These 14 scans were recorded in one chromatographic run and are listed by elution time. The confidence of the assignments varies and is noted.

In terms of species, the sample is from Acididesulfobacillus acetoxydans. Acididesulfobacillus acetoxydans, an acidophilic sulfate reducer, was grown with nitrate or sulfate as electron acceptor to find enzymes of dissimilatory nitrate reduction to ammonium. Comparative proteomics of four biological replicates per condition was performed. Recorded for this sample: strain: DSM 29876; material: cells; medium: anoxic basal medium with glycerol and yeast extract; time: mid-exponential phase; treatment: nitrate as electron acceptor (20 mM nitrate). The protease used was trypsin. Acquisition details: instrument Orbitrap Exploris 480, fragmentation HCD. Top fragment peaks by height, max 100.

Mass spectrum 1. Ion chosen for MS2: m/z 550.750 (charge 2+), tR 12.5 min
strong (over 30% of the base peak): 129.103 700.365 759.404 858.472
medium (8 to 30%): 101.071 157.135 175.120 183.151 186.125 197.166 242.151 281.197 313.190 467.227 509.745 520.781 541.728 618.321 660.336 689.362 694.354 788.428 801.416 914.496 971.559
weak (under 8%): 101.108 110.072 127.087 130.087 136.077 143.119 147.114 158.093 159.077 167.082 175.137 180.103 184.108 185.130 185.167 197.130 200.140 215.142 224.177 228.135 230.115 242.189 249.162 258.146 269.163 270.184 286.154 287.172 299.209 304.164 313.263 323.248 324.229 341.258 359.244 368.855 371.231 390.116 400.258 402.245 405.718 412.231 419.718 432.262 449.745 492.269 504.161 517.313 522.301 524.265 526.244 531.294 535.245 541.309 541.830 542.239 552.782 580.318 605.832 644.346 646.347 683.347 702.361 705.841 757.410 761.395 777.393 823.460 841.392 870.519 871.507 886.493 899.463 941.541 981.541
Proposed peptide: QMM[Oxidation]NIYER, 90%
Bond coverage: 6 of 7
Annotated peaks: 175.120: y1+; 304.164: y2+; 467.227: y3+; 580.318: y4+; 694.354: y5+; 841.392: y6+; 158.093: y1-NH3+; 286.154: y2-H2O+; 777.393: y6-CH4SO+; 390.116: b3-NH3+; 504.161: b4-NH3+; 101.071: a1+; 542.239: precursor-NH3++; 136.077: imm(Y)
Apparently also in the isolation window: KIVVEENIR (2+, m/z 550.33): 242.189: b2+; 341.258: b3+; 402.245: y3+; 531.294: y4+; 660.336: y5+; 759.404: y6+; 858.472: y7+; 971.559: y8+

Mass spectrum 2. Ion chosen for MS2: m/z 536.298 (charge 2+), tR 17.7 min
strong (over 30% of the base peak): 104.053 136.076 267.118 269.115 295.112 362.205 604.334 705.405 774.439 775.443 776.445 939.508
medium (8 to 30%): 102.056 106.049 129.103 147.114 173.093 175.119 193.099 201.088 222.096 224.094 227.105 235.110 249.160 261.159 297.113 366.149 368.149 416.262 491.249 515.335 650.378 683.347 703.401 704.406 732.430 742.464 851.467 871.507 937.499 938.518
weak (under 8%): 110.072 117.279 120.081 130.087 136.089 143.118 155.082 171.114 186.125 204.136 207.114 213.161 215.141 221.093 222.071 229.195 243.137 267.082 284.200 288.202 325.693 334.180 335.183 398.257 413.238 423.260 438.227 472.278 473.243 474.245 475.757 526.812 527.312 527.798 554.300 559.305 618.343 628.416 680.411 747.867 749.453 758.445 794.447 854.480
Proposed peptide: AEENLVQIR, 90%
Bond coverage: 7 of 8
Annotated peaks: 175.119: y1+; 288.202: y2+; 416.262: y3+; 515.335: y4+; 628.416: y5+; 742.464: y6+; 871.507: y7+; 201.088: b2+; 854.480: y7-NH3+; 173.093: a2+; 102.056: imm(E)
Apparently also in the isolation window: MYAVIETGGK (2+, m/z 534.78): 147.114: y1+; 204.136: y2+; 261.159: y3+; 295.112: b2+; 362.205: y4+; 366.149: b3+; 491.249: y5+; 604.334: y6+; 703.401: y7+; 774.439: y8+; 937.499: y9+

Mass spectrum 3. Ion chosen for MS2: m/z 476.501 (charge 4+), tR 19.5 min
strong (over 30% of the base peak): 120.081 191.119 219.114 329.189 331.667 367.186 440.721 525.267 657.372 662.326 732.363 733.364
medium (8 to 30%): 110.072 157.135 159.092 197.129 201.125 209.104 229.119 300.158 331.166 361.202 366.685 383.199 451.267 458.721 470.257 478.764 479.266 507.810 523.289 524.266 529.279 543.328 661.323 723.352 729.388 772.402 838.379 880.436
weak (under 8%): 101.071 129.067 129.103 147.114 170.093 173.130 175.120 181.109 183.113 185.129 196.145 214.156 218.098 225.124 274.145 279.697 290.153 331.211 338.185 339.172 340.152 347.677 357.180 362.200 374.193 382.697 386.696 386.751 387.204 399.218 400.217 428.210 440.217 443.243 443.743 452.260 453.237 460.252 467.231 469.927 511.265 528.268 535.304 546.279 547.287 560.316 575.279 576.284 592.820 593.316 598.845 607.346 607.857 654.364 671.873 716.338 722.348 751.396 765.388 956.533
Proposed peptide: NMSIDEQALEVDRVKR, 90%
Bond coverage: 7 of 15
Annotated peaks: 175.120: y1+; 279.697: y4++; 451.267: y7++; 507.810: y8++; 543.328: y9++; 671.873: y11++; 729.388: y12++; 598.845: y10-NH3++; 218.098: a2+; 101.071: imm(Q)
Apparently also in the isolation window: AFAHYRW (2+, m/z 475.74): 219.114: b2+; 290.153: b3+; 361.202: y2+; 524.266: y3+; 661.323: y4+; 732.363: y5+

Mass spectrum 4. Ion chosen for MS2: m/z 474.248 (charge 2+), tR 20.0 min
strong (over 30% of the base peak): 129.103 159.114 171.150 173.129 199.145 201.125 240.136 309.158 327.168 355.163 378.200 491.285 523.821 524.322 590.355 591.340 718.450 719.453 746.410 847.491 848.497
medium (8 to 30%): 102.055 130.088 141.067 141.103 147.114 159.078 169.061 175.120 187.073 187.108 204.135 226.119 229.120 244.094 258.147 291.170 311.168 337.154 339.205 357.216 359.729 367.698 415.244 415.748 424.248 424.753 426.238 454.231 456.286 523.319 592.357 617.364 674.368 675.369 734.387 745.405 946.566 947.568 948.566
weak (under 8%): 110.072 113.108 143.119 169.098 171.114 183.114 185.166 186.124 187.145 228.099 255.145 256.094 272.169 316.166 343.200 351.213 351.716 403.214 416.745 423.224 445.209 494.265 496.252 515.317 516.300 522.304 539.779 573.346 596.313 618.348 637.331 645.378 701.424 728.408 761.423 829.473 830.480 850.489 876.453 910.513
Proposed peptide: ADGLPAFEK, 90%
Bond coverage: 6 of 8
Annotated peaks: 147.114: y1+; 423.224: y3+; 494.265: y4+; 761.423: y7+; 876.453: y8+; 187.073: b2+; 244.094: b3+; 454.231: b5+; 129.103: y1-H2O+; 130.088: y1-NH3+; 258.147: y2-H2O+; 169.061: b2-H2O+; 159.078: a2+; 426.238: a5+; 102.055: imm(E)
Apparently also in the isolation window: EGSVVVEKVLSSGK (3+, m/z 473.27): 204.135: y2+; 291.170: y3+; 378.200: y4+; 491.285: y5+; 590.355: y6+; 718.450: y7+; 847.491: y8+; 946.566: y9+

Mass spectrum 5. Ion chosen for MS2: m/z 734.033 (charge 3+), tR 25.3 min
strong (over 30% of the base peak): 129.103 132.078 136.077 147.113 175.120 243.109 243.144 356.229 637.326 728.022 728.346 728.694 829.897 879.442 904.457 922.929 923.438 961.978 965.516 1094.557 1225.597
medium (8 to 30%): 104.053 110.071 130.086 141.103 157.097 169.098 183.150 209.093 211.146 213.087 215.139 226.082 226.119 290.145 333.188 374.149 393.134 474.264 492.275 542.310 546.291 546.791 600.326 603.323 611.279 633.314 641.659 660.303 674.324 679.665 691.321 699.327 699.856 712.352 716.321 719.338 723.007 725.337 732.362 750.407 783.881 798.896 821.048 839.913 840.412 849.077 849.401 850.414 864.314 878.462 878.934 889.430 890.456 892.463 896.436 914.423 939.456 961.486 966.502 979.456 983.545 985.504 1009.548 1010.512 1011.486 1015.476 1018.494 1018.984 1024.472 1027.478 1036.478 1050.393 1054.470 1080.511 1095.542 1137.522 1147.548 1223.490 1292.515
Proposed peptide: NKIWPLEAGHDAGSLYDSAR, 99%
Bond coverage: 10 of 19
Annotated peaks: 175.120: y1+; 333.188: y3+; 611.279: y5+; 939.456: y9+; 1054.470: y10+; 660.303: y13++; 829.897: y16++; 922.929: y17++; 243.144: b2+; 356.229: b3+; 542.310: b4+; 1009.548: b9+; 850.414: y8-H2O+; 1036.478: y10-H2O+; 716.321: y14-NH3++; 914.423: y17-NH3++; 226.119: b2-NH3+; 728.022: precursor-H2O+++; 728.346: precursor-NH3+++; 110.071: imm(H); 136.077: imm(Y); 923.438: y17++ iso1
Apparently also in the isolation window: NQMESQLYALDR (2+, m/z 734.35): 243.109: b2+; 290.145: y2+; 374.149: b3+; 474.264: y4+; 637.326: y5+; 1225.597: y10+

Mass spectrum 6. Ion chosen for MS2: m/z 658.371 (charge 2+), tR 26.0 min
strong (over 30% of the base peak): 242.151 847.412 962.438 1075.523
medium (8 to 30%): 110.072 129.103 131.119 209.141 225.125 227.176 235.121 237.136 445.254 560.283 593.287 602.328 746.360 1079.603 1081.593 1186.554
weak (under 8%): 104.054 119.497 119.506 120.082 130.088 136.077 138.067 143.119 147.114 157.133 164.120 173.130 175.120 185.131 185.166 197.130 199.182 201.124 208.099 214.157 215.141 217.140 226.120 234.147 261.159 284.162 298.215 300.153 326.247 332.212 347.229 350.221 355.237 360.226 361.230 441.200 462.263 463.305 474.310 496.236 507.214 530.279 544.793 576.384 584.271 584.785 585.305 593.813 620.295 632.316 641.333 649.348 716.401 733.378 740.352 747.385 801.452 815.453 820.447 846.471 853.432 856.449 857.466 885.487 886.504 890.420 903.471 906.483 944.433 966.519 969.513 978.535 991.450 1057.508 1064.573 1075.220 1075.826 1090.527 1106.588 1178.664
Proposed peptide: HVLIIYDDLSK, 99%
Bond coverage: 9 of 10
Annotated peaks: 147.114: y1+; 234.147: y2+; 347.229: y3+; 462.263: y4+; 740.352: y6+; 853.432: y7+; 966.519: y8+; 1079.603: y9+; 1178.664: y10+; 237.136: b2+; 350.221: b3+; 463.305: b4+; 576.384: b5+; 969.513: b8+; 585.305: b10++; 129.103: y1-H2O+; 130.088: y1-NH3+; 332.212: b3-H2O+; 361.230: b6-H2O++; 1064.573: b9-H2O+; 209.141: a2+; 326.247: int(VLI); 507.214: int(IYDD); 110.072: imm(H); 136.077: imm(Y)
Apparently also in the isolation window: LQLDTWDGNVR (2+, m/z 658.84): 175.120: y1+; 242.151: b2+; 355.237: b3+; 445.254: y4+; 560.283: y5+; 746.360: y6+; 847.412: y7+; 962.438: y8+; 1075.523: y9+

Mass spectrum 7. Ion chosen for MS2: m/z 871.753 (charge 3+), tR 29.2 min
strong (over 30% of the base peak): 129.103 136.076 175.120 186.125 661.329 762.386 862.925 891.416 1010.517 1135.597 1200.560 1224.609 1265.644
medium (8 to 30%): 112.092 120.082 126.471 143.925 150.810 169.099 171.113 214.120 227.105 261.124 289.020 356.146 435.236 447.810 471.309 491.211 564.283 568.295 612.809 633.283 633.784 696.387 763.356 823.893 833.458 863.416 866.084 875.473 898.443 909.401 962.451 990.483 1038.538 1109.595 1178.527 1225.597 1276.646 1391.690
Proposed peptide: NVPSDRFMVETDSPYLTPEPYR, 90%
Bond coverage: 9 of 21
Annotated peaks: 175.120: y1+; 435.236: y3+; 564.283: y4+; 661.329: y5+; 762.386: y6+; 875.473: y7+; 1038.538: y8+; 1135.597: y9+; 568.295: y9++; 1200.560: y20++; 214.120: b2+; 186.125: a2+; 866.084: precursor-NH3+++; 120.082: imm(F); 136.076: imm(Y)

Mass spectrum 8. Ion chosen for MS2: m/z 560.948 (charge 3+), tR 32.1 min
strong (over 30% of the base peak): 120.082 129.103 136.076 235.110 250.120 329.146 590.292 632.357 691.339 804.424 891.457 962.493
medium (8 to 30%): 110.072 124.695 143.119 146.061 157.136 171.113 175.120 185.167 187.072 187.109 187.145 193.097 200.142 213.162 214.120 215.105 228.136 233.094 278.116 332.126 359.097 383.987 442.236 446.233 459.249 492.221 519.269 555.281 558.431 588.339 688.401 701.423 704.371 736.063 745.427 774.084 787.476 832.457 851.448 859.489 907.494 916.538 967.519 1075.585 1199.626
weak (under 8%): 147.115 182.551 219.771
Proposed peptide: NYDVNIASLTMFHR, 99%
Bond coverage: 9 of 13
Annotated peaks: 175.120: y1+; 459.249: y3+; 590.292: y4+; 691.339: y5+; 804.424: y6+; 891.457: y7+; 446.233: y7++; 962.493: y8+; 1075.585: y9+; 278.116: b2+; 250.120: a2+; 187.109: int(DV-CO); 200.142: int(NI-CO); 214.120: int(VN); 215.105: int(DV); 228.136: int(NI); 329.146: int(DVN); 442.236: int(DVNI); 110.072: imm(H); 120.082: imm(F); 136.076: imm(Y)

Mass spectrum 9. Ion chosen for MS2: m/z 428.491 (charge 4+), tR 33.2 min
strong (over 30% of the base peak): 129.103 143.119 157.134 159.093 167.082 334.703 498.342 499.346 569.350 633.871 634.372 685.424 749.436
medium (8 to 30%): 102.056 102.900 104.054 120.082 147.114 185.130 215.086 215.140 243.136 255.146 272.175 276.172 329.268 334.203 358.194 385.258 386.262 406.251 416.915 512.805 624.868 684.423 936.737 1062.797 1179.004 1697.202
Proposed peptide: EMALELFKPFVMKK, 90%
Bond coverage: 6 of 13
Annotated peaks: 147.114: y1+; 406.251: y3+; 749.436: y6+; 512.805: y8++; 569.350: y9++; 633.871: y10++; 129.103: y1-H2O+; 624.868: y10-H2O++; 102.056: a1+; 104.054: imm(M); 120.082: imm(F); 634.372: y10++ iso1

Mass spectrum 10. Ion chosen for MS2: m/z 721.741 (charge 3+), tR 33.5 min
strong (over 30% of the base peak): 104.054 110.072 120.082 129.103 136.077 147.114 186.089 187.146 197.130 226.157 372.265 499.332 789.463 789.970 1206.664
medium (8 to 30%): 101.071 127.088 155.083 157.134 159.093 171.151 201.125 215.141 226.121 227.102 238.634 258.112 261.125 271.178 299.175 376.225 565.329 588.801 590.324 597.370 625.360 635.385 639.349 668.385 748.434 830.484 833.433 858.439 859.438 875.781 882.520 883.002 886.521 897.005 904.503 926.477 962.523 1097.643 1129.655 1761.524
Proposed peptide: GGAITWPVITSLHPVFDPKK, 90%
Bond coverage: 6 of 19
Annotated peaks: 147.114: y1+; 372.265: y3+; 830.484: y7+; 789.463: y14++; 186.089: b3+; 299.175: b4+; 129.103: y1-H2O+; 271.178: a4+; 110.072: imm(H); 120.082: imm(F); 159.093: imm(W); 789.970: y14++ iso1

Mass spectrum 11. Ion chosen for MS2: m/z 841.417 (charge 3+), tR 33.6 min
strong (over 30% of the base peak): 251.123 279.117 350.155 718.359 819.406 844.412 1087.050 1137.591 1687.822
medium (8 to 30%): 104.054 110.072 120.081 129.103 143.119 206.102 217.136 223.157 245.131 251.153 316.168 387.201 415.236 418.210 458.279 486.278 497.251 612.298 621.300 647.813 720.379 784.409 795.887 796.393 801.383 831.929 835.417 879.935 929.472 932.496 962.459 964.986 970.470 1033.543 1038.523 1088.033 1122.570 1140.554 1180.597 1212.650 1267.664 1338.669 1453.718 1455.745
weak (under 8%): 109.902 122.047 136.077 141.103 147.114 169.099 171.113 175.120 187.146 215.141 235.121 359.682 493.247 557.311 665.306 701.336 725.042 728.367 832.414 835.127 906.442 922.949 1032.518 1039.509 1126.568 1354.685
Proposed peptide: MFAPFAVAPHDASFTITPQNTMK, 99%
Bond coverage: 17 of 22
Annotated peaks: 147.114: y1+; 493.247: y4+; 621.300: y5+; 718.359: y6+; 359.682: y6++; 819.406: y7+; 932.496: y8+; 1033.543: y9+; 1180.597: y10+; 1338.669: y12+; 1453.718: y13+; 1687.822: y15+; 844.412: y15++; 879.935: y16++; 929.472: y17++; 964.986: y18++; 1038.523: y19++; 1087.050: y20++; 1122.570: y21++; 279.117: b2+; 350.155: b3+; 665.306: b6+; 835.417: b8+; 795.887: b15++; 129.103: y1-H2O+; 701.336: y6-NH3+; 251.123: a2+; 141.103: int(AP-CO); 143.119: int(AV-CO); 169.099: int(AP); 171.113: int(AV); 187.146: int(TI-CO); 215.141: int(TI); 217.136: int(PF-CO); 235.121: int(PH); 245.131: int(PF); 316.168: int(FAP); 415.236: int(PFAV); 486.278: int(PFAVA); 104.054: imm(M); 110.072: imm(H); 120.081: imm(F); 796.393: b15++ iso1

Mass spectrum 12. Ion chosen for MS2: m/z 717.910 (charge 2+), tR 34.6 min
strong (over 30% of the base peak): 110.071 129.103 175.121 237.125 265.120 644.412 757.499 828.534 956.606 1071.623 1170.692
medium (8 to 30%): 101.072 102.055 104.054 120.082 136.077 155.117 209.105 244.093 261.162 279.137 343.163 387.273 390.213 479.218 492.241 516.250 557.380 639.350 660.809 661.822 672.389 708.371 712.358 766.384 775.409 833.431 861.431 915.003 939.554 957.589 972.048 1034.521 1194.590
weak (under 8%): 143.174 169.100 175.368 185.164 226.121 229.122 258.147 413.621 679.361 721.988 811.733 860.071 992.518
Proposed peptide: TYVDQALSGILVR, 99%
Bond coverage: 9 of 12
Annotated peaks: 175.121: y1+; 387.273: y3+; 557.380: y5+; 644.412: y6+; 757.499: y7+; 828.534: y8+; 1071.623: y10+; 1170.692: y11+; 265.120: b2+; 479.218: b4+; 237.125: a2+; 244.093: int(DQ); 258.147: int(LSG); 343.163: int(VDQ); 101.072: imm(Q); 136.077: imm(Y)

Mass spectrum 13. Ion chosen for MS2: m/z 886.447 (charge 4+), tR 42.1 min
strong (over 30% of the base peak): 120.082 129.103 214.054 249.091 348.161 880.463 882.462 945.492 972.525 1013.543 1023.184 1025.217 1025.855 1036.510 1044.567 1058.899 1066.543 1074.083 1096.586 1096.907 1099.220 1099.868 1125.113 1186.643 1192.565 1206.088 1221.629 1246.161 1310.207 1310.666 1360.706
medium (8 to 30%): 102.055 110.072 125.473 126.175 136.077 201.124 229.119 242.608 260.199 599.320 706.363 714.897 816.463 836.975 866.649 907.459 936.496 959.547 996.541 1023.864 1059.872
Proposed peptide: TM[Oxidation]VEFNSVEDQFADLEKGKTAAAVEDELAQLK, 60%
Annotated peaks: 260.199: y2+; 945.492: y8+; 1044.567: y9+; 1186.643: y11+; 249.091: b2+; 348.161: b3+; 129.103: y1-H2O+; 102.055: imm(E); 120.082: imm(F)

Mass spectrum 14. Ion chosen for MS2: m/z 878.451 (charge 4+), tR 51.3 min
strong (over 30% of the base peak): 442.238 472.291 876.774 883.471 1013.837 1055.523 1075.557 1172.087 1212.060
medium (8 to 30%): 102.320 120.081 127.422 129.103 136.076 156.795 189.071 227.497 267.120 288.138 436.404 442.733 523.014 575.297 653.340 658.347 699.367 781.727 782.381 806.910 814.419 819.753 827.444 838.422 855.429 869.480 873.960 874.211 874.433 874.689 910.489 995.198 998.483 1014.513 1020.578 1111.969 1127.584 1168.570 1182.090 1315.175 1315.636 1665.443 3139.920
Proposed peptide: MGVGQYFHKTPDDFIKEVLHIGDPQADPTVR, 90%
Bond coverage: 10 of 30
Annotated peaks: 472.291: y4+; 658.347: y6+; 883.471: y8+; 442.238: y8++; 998.483: y9+; 1055.523: y10+; 653.340: y12++; 1075.557: y19++; 189.071: b2+; 288.138: b3+; 1172.087: b20++; 781.727: b20+++; 838.422: b22+++; 876.774: b23+++; 1013.837: b27+++; 873.960: precursor-H2O++++; 120.081: imm(F); 136.076: imm(Y); 874.211: precursor-H2O++++ iso1